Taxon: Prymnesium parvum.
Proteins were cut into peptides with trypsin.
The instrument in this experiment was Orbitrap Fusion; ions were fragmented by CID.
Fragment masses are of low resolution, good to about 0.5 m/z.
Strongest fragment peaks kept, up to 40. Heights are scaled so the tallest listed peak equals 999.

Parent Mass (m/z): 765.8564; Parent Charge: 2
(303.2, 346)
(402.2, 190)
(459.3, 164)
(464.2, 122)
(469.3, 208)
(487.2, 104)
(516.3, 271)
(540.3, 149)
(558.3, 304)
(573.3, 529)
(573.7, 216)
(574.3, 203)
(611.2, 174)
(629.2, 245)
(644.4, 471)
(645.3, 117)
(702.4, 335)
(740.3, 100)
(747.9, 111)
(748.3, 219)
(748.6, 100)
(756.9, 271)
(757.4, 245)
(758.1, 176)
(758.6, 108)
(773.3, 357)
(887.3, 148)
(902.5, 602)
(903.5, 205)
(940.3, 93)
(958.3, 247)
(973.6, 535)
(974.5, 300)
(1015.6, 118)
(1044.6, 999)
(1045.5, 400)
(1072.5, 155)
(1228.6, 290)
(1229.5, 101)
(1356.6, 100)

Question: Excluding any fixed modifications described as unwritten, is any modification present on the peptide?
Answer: No, nothing to report.

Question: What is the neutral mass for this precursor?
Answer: Taking the proton mass 1.00728 off the m/z and then multiplying by 2 gives 1529.698 Da.

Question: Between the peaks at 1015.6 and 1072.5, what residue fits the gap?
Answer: The gap comes to 56.9. The residue that fits is glycine (G), residue mass 57.0.

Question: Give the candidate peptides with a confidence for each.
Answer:
#1 GASDGVAAEEAGGGVGAR, confident, 99%

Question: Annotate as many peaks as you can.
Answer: {"303.2": "y3", "402.2": "y4", "459.3": "y5", "469.3": "b6-18", "487.2": "b6", "516.3": "y6", "540.3": "b7-18", "558.3": "b7", "573.3": "y7", "611.2": "b8-18", "629.2": "b8", "644.4": "y8", "645.3": "y8+i", "740.3": "b9-18", "756.9": "parent-18(2+)", "773.3": "y9", "887.3": "b10", "902.5": "y10", "903.5": "y10+i", "940.3": "b11-18", "958.3": "b11", "973.6": "y11", "974.5": "y11+i", "1015.6": "b12", "1044.6": "y12", "1045.5": "y12+i", "1072.5": "b13", "1228.6": "b15", "1229.5": "b15+i", "1356.6": "b17"}

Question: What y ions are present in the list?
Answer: y3, y4, y5, y6, y7, y8, y9, y10, y11 and y12.